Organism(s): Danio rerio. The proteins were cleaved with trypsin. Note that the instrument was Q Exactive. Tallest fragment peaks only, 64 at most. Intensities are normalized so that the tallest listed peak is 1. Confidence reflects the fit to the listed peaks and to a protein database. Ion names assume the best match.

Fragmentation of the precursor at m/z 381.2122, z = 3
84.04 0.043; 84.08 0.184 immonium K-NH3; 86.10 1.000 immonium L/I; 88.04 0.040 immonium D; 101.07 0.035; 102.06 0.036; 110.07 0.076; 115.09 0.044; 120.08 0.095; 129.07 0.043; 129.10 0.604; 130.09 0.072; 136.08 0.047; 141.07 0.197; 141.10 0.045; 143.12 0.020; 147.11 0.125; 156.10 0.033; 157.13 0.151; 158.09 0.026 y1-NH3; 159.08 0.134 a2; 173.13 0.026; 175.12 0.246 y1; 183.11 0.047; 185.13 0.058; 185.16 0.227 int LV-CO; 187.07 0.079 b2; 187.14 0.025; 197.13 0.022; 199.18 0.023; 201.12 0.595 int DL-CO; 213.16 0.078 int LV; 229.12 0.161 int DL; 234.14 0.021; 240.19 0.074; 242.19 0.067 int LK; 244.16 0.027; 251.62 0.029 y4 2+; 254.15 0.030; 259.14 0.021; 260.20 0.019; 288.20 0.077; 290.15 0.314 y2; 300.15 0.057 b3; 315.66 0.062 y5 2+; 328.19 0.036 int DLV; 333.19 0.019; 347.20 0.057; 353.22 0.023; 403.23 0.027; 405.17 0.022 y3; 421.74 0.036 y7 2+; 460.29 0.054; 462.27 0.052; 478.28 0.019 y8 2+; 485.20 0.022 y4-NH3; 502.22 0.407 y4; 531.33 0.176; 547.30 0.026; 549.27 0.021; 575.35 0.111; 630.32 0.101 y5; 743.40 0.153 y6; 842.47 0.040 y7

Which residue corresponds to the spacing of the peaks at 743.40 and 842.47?
The peaks are 99.07 apart, matching valine (V) with residue mass 99.07.

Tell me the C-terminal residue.
R = arginine.

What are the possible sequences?
1. ADLVLKPDDR [0.99]

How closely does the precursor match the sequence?
Calc. m/z 381.2119, error +0.8 ppm.

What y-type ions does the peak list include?
y1, y2, y3, y4, y5, y6, y7 and y8.